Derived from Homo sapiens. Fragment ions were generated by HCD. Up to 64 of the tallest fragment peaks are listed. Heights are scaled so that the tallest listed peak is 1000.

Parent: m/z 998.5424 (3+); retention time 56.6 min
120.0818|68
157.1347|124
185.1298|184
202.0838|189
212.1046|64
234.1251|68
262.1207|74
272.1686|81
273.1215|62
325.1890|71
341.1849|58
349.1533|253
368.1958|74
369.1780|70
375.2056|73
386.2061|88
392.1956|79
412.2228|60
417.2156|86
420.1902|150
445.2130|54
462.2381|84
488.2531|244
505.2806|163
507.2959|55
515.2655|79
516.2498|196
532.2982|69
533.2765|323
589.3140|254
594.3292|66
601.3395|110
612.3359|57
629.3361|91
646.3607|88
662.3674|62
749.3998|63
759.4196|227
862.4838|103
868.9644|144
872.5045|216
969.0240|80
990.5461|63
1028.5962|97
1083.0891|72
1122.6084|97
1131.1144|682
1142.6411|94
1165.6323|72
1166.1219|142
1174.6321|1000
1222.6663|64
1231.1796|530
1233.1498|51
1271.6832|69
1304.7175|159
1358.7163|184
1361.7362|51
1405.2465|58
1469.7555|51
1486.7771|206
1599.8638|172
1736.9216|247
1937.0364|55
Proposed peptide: LASNFISPNITVHLQSENGVLGLGPYPR
How sure: 99%
Error: +9.5 ppm; Share of listed intensity explained: 85%; Bond coverage: 17 of 27; Source protein: Succinyl-CoA:3-ketoacid coenzyme A transferase 1, mitochondrial (OXCT1, P55809); Species: Homo sapiens; Residues whose order the peaks leave open: L1-A2, S3-N4, P8-I10, T11-V12, G19-V20, G22-L23, G24-Y26, P27-R28
Fragment ions:
- y22^2+, 1174.6321
- y21^2+, 1131.1144
- y23^2+, 1231.1796
- b5, 533.2765
- y5, 589.3140
- int(SNF), 349.1533
- y16, 1736.9216
- y7, 759.4196
- y8, 872.5045
- y14, 1486.7771
- b5-17, 516.2498
- int(SN), 202.0838
- y13, 1358.7163
- b2, 185.1298
- y15, 1599.8638
- a5, 505.2806
- y24^2+, 1304.7175
- int(ASNF), 420.1902
- y16^2+, 868.9644
- y22-17^2+, 1166.1219
- a2, 157.1347
- y10, 1028.5962
- y21-17^2+, 1122.6084
- y11, 1142.6411
- b6-17, 629.3361
- b6, 646.3607
- b4, 386.2061
- int(SNFI), 462.2381
- y18^2+, 969.0240
- b5-18, 515.2655
- int(NF), 262.1207
- b4-18, 368.1958
- int(NFI), 375.2056
- y22-18^2+, 1165.6323
- int(PNI), 325.1890
- b4-17, 369.1780
- y12, 1271.6832
- int(NF-28), 234.1251
- imm F, 120.0818
- int(PN), 212.1046
- b24-18^2+, 1222.6663
- int(ASN), 273.1215
- int(PNITVH), 662.3674
- int(ISPN), 412.2228
- y26^2+, 1405.2465
- y18, 1937.0364
- b26^2+, 1361.7362
- y14-17, 1469.7555